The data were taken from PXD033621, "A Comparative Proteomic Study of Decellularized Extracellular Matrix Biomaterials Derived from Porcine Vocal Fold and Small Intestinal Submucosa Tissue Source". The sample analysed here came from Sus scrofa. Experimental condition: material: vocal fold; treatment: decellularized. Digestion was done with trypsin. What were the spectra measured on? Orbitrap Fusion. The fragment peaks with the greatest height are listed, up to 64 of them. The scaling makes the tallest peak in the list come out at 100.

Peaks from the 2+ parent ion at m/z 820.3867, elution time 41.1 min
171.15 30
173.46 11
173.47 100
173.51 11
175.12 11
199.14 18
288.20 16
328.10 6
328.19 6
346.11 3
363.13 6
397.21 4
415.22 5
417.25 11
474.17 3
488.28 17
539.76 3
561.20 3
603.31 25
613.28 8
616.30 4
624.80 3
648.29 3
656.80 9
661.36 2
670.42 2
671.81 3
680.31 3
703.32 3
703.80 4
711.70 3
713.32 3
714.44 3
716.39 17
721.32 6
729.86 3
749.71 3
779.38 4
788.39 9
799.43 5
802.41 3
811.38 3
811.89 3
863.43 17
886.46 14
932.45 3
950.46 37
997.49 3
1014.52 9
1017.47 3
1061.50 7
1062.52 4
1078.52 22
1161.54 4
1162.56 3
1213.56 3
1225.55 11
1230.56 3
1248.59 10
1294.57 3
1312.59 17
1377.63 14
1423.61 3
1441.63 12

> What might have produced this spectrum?
- VVESM[Oxidation]QSM[Oxidation]LDAEIR (confidence 99%)

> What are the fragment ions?
171.15 a2, 175.12 y1, 199.14 b2, 288.20 y2, 328.19 b3, 363.13 int(SM[Oxidation]Q), 397.21 b4-H2O, 415.22 b4, 417.25 y3, 488.28 y4, 539.76 y9++, 603.31 y5, 613.28 y10++, 624.80 y11-CH4SO++, 648.29 y11-NH3++, 656.80 y11++, 716.39 y6, 721.32 y12++, 788.39 precursor-CH4SO++, 799.43 y7-CH4SO, 811.38 precursor-H2O++, 863.43 y7, 886.46 y8-CH4SO, 932.45 y8-H2O, 950.46 y8, 1014.52 y9-CH4SO, 1061.50 y9-NH3, 1078.52 y9, 1225.55 y10, 1248.59 y11-CH4SO, 1294.57 y11-H2O, 1312.59 y11, 1377.63 y12-CH4SO, 1423.61 y12-H2O, 1441.63 y12